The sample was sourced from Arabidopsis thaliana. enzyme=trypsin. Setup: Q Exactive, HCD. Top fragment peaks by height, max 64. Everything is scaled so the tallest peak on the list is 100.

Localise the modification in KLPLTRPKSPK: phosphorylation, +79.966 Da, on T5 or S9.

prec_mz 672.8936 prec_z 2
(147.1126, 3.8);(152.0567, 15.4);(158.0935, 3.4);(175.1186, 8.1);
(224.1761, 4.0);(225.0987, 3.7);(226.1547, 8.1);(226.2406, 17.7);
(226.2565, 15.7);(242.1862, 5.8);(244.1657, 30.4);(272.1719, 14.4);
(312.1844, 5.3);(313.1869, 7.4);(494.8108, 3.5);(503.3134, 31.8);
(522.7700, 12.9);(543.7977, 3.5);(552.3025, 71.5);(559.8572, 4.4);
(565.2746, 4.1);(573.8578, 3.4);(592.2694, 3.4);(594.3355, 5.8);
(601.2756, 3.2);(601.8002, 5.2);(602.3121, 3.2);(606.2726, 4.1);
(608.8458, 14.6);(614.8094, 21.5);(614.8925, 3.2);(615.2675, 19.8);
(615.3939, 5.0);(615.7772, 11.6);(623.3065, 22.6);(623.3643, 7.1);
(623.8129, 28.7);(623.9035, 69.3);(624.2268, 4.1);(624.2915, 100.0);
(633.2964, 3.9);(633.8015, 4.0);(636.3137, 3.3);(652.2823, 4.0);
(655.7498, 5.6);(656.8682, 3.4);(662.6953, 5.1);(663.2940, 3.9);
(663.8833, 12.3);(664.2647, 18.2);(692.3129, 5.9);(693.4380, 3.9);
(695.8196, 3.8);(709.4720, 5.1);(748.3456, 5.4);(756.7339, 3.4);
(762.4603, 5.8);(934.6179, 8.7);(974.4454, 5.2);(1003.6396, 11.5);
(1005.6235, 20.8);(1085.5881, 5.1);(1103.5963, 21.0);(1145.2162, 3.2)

Localized to S9: KLPLTRPKS(+79.97)PK. What is seen for y5 at 636.3137, b6 at 709.4720 and b8 at 934.6179 fits S9 and does not fit T5.

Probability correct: 99%
Interpreted peaks:
- y1, 147.1126
- y2, 244.1657
- y5, 636.3137
- y9, 1103.5963
- y9^2+, 552.3025
- y10^2+, 608.8458
- b2, 242.1862
- b6, 709.4720
- b8, 934.6179
- y2-H2O, 226.1547
- y3-H3PO4, 313.1869
- y9-H3PO4, 1005.6235
- y9-H2O, 1085.5881
- y9-H3PO4^2+, 503.3134
- y10-H3PO4^2+, 559.8572
- b2-H2O, 224.1761
- b9-H3PO4, 1003.6396
- p-H3PO4^2+, 623.9035
- p-H2O^2+, 663.8833
- PLTRPK internal, 693.4380